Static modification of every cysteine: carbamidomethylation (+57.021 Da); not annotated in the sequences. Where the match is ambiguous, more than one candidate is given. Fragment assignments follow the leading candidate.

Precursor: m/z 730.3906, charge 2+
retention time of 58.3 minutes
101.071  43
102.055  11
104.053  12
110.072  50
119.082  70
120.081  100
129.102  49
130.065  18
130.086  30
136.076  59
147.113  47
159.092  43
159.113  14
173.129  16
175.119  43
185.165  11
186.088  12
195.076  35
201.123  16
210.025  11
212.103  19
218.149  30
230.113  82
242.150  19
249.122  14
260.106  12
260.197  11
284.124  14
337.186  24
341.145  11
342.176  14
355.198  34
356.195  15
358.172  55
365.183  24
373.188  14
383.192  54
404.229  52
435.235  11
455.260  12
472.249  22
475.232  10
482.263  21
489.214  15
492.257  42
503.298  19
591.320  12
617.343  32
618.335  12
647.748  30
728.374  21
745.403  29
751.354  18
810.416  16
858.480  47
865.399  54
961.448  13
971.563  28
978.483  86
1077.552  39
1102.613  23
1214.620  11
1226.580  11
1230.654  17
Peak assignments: 147.113: y1, 218.149: y2, 404.229: y3, 503.298: y4, 617.343: y5, 745.403: y6, 858.480: y7, 971.563: y8, 1102.613: y9, 1230.654: y10, 230.113: b2, 358.172: b3, 489.214: b4, 129.102: y1-H2O, 130.086: y1-NH3, 201.123: y2-NH3, 728.374: y6-NH3, 212.103: b2-H2O, 341.145: b3-NH3, 342.176: int(QNV), 356.195: int(LQN), 373.188: int(QML), 455.260: int(LQNV), 101.071: immonium Q, 104.053: immonium M, 159.092: immonium W
Best candidate: TQQMLLQNVWAK, confident, 99%
Elemental formula: C65H106N18O18S
Observed mass: 1458.767 Da

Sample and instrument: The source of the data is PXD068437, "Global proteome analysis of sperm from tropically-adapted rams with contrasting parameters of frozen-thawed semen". The sample material stems from Ovis aries. Sample conditions: strain: hair sheep. Protease for the digest: trypsin. What were the spectra measured on? Q Exactive Plus.